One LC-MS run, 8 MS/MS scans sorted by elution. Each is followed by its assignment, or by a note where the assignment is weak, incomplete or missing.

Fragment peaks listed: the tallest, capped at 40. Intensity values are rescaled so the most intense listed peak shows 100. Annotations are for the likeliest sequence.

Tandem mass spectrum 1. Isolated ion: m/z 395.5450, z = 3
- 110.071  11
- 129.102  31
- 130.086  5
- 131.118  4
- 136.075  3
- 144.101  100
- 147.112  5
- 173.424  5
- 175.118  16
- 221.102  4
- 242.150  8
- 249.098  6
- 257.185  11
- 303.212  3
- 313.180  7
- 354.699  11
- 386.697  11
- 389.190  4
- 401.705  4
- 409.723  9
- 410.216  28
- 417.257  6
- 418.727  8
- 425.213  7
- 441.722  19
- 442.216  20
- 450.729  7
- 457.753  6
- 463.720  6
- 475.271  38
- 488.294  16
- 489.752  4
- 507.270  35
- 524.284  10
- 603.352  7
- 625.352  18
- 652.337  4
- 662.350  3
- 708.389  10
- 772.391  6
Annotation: no ion series assigned
Proposed sequence: not identified

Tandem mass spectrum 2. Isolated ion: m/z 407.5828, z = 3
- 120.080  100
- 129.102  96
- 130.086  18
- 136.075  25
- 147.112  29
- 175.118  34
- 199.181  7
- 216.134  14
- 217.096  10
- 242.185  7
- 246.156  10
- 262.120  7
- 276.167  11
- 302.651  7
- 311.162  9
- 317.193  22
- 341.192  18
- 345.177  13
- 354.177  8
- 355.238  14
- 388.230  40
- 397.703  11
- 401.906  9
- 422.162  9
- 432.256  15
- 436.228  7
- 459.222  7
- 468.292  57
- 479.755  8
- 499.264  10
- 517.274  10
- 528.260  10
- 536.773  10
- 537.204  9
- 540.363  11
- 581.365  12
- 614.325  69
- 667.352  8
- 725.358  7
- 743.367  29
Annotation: no ion series assigned
Proposed sequence: no peptide assigned

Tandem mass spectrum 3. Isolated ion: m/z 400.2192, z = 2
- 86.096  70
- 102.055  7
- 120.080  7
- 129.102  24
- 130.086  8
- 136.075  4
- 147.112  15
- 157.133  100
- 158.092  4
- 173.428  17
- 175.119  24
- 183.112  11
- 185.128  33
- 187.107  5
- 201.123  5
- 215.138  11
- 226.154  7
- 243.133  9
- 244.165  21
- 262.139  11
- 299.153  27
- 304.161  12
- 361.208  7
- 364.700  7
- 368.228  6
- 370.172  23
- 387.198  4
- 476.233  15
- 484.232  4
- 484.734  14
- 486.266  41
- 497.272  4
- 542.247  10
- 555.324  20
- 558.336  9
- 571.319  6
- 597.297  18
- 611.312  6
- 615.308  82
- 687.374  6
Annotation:
- 175.119: y1
- 387.198: y3
- 486.266: y4
- 615.308: y5
- 364.700: y6++
- 185.128: b2
- 158.092: y1-NH3
- 370.172: y3-NH3
- 597.297: y5-H2O
- 299.153: y5-H2O++
- 157.133: a2
- 215.138: int LE-CO
- 243.133: int LE
- 86.096: Imm-L/I
- 102.055: Imm-E
Proposed sequence: ALEVPDR (prob. 90%)
Molecular formula: C34H58N10O12; Taxon: [Clostridium] asparagiforme

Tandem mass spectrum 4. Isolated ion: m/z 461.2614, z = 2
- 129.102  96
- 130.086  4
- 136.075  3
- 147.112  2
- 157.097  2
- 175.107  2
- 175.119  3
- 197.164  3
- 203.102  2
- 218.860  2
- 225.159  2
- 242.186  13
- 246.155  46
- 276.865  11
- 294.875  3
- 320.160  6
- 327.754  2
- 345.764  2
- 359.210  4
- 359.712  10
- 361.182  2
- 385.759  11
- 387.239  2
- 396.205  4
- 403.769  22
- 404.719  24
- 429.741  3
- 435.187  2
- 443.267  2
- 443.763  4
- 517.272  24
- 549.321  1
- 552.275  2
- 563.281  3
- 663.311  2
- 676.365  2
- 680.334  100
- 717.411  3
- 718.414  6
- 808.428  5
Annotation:
- 175.119: y1
- 246.155: y2
- 361.182: y3
- 517.272: y5
- 680.334: y6
- 808.428: y7
- 404.719: y7++
- 242.186: b2
- 676.365: b6
- 663.311: y6-NH3
- 396.205: y7-NH3++
- 225.159: b2-NH3
- 387.239: b3-H2O
- 129.102: int GV-CO
- 157.097: int GV
- 320.160: int YGV
- 435.187: int YGVD
- 136.075: Imm-Y
Proposed sequence: IKYGVDAR (prob. 95%)
Molecular formula: C41H68N12O12; Taxon: [Clostridium] asparagiforme

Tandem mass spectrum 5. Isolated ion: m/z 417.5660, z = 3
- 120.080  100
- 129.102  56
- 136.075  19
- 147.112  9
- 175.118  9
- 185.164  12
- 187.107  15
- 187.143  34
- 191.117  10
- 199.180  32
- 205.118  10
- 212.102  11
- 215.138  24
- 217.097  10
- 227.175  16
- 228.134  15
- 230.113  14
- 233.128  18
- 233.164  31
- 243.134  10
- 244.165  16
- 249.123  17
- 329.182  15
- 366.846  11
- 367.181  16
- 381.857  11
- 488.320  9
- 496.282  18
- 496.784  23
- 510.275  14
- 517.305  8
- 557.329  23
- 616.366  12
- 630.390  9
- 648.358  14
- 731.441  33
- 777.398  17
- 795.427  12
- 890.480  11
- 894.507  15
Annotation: no ion series assigned
Proposed sequence: no confident match

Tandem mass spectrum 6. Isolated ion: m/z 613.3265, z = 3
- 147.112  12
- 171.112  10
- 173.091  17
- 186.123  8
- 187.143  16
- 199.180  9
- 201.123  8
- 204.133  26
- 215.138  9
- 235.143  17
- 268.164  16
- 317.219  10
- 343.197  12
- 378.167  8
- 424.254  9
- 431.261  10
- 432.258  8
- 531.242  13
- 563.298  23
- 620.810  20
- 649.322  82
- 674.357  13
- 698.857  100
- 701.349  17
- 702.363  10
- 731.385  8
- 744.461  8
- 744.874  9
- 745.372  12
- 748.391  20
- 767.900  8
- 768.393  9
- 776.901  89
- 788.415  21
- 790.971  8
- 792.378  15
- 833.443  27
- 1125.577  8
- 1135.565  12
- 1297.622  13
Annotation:
- 147.112: y1
- 531.242: y5
- 1135.565: y10
- 674.357: y12++
- 788.415: y14++
- 378.167: b3
- 235.143: a2
Proposed sequence: VYDIIVSKEFLGPDDK (prob. 65%)

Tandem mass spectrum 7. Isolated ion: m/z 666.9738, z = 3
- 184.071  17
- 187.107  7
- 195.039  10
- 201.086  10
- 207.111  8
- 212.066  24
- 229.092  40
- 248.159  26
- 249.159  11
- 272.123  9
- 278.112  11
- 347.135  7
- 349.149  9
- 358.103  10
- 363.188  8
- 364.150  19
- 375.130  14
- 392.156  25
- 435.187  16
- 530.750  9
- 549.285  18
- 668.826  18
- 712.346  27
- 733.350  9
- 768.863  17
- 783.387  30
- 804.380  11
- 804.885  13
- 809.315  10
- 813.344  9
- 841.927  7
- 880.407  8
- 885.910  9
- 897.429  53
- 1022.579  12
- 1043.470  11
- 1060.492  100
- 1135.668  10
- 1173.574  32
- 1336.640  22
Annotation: no ion series assigned
Proposed sequence: no confident match

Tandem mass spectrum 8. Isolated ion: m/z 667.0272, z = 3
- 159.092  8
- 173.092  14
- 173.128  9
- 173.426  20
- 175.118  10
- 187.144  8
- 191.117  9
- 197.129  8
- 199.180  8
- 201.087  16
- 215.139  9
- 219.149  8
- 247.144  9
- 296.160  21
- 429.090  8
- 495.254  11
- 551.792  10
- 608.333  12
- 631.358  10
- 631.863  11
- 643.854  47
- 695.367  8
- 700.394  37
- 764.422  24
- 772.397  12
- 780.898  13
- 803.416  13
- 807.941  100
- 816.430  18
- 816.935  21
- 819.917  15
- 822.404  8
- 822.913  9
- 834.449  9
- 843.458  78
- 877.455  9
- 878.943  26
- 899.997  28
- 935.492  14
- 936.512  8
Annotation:
- 175.118: y1
- 495.254: y8++
- 551.792: y9++
- 608.333: y10++
- 643.854: y11++
- 700.394: y12++
- 764.422: y13++
- 807.941: y14++
- 843.458: y15++
- 899.997: y16++
- 201.087: b2
- 834.449: y15-H2O++
- 296.160: b3-H2O
- 695.367: b7-H2O
- 173.092: a2
Proposed sequence: EALASQIAIIGENMNIRR (prob. 99%)
Molecular formula: C84H147N27O27S

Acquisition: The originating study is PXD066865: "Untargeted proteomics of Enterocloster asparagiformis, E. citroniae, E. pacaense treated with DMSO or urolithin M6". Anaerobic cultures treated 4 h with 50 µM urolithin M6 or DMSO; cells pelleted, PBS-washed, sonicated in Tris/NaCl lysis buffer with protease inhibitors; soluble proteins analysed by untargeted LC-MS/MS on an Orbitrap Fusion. Sample details: material: cell lysate; treatment: vehicle (DMSO); time: 4 h. Protease used: trypsin. Measured on Orbitrap Fusion.